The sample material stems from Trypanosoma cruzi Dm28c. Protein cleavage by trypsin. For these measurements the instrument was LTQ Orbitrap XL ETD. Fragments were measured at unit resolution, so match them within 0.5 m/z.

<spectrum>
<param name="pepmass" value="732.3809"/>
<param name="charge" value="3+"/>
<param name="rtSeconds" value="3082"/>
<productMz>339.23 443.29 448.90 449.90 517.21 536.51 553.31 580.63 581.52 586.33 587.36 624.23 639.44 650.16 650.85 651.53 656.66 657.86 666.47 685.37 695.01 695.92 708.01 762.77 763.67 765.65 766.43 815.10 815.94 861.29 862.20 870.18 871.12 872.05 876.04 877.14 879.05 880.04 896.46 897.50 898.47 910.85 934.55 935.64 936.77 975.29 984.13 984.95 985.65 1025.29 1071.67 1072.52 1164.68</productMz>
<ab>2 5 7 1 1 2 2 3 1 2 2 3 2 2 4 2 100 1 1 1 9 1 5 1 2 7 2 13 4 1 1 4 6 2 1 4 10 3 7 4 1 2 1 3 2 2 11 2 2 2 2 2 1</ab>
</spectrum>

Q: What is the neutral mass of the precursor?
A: By the relation M = (m/z − 1.00728) × 3, M is 2194.121 Da.

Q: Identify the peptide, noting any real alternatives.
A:
#1 IDPLQVDHLMHPNIEPGAAK, probability 0.99

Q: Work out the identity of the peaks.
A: 443.29 is y5; 448.90 is y9(2+); 624.23 is y17(3+); 656.66 is y18(3+); 695.01 is y19(3+); 708.01 is y13(2+); 765.65 is y14(2+); 815.10 is y15(2+); 877.14 is b15(2+); 879.05 is y16(2+); 896.46 is y9; 897.50 is y9+i; 935.64 is y17(2+); 984.13 is y18(2+); 1025.29 is b19(2+)

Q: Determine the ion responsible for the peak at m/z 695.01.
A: m/z 695.01: y19(3+), the last 19 residues (DPLQVDHLMHPNIEPGAAK), charge 3+.

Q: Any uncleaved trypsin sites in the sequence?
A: No, none.

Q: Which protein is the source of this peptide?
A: pyruvate, phosphate dikinase (TCDM_00696, V5BBD4), residues 396 to 415.